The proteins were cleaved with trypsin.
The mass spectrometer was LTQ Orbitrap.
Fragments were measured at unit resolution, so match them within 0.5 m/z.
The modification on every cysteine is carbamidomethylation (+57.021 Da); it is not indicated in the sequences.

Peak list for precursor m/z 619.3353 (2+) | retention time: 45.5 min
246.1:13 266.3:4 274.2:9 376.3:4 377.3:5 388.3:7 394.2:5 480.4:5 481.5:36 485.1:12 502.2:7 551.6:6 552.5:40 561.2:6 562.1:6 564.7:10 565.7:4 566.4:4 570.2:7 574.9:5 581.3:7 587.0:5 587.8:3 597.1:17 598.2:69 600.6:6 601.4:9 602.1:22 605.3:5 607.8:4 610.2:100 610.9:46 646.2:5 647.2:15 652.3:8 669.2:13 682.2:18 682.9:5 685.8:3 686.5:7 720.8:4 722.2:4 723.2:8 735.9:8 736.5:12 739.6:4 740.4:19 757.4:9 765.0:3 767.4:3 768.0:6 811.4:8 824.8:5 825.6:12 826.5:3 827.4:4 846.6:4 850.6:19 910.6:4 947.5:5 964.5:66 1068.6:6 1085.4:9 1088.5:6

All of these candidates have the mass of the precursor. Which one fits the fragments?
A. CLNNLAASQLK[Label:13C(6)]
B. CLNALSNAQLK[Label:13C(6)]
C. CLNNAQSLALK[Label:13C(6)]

Answer: A

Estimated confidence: 99%
Matched peaks: 610.2 -> precursor-H2O++, 964.5 -> y9, 552.5 -> y5, 481.5 -> y4, 740.4 -> b7-NH3, 850.6 -> y8, 246.1 -> a2, 736.5 -> y7, 485.1 -> b4-NH3, 757.4 -> b7, 274.2 -> b2, 502.2 -> b4, 686.5 -> b6, 388.3 -> b3, 1068.6 -> b10-NH3, 394.2 -> y3, 947.5 -> y9-NH3, 377.3 -> y3-NH3, 376.3 -> y3-H2O, 827.4 -> b8-NH3, 266.3 -> y2